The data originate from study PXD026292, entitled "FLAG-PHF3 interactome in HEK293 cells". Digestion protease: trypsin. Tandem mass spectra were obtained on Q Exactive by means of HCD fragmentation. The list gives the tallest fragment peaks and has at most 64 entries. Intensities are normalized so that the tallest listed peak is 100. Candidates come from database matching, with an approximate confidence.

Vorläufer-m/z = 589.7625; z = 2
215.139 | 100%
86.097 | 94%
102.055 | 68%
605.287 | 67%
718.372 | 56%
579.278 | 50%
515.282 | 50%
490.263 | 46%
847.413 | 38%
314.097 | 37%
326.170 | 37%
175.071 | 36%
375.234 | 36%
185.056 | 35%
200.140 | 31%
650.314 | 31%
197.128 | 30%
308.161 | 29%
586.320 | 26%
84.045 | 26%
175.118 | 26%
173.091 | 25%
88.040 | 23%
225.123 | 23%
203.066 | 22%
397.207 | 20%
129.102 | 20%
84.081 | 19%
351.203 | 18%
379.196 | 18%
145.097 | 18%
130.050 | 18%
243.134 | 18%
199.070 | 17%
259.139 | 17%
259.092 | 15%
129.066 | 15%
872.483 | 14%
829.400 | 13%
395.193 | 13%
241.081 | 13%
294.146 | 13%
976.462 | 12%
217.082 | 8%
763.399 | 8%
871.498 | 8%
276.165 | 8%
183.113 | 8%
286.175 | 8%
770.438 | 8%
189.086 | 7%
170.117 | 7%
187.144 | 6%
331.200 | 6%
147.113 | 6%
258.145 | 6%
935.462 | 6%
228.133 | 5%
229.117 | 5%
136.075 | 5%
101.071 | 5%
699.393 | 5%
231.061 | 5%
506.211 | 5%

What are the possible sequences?
1) DSEEIDDVTR | 0.99

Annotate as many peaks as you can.
| m/z | ion |
|---|---|
| 84.045 | Imm-E-H2O |
| 86.097 | Imm-L/I |
| 88.040 | a(1) |
| 102.055 | Imm-E |
| 175.071 | a(2) |
| 175.118 | y(1) |
| 185.056 | b(2)-H2O |
| 203.066 | b(2) |
| 259.139 | y(2)-NH3 |
| 276.165 | y(2) |
| 314.097 | b(3)-H2O |
| 375.234 | y(3) |
| 490.263 | y(4) |
| 605.287 | y(5) |
| 718.372 | y(6) |
| 829.400 | y(7)-H2O |
| 847.413 | y(7) |
| 976.462 | y(8) |